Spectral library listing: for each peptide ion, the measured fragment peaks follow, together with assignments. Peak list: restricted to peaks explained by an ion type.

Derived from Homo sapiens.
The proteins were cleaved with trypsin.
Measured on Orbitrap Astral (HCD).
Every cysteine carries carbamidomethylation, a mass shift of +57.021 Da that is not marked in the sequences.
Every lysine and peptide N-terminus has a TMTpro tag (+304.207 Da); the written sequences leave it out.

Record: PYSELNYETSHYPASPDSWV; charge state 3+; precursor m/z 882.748
(110.0707, 334) "H immonium";
(136.0753, 226) "Y immonium";
(159.0917, 1000) "W immonium";
(185.0917, 80) "internal SP";
(213.0858, 132) "internal PD";
(246.1236, 66) "internal SW-CO";
(274.1190, 109) "internal SW";
(282.1082, 104) "internal SPD-H2O";
(300.1174, 152) "internal SPD";
(301.1301, 56) "internal HY";
(305.2135, 83) "tag ion";
(565.3298, 93) "b2";
(603.2773, 133) "y5";
(652.3618, 155) "b3";
(781.4029, 309) "b4";
(804.3821, 245) "b11-H2O^2";
(813.3885, 133) "b11^2";
(894.4952, 197) "b5";
(894.9260, 94) "b12^2";
(1008.5281, 151) "b6";
(1013.4769, 89) "b15-H2O^2";
(1022.4855, 184) "b15^2";
(1163.0291, 140) "b18-H2O^2";
(1401.7023, 94) "b9";
(1488.7209, 96) "b10"
Match probability: 99%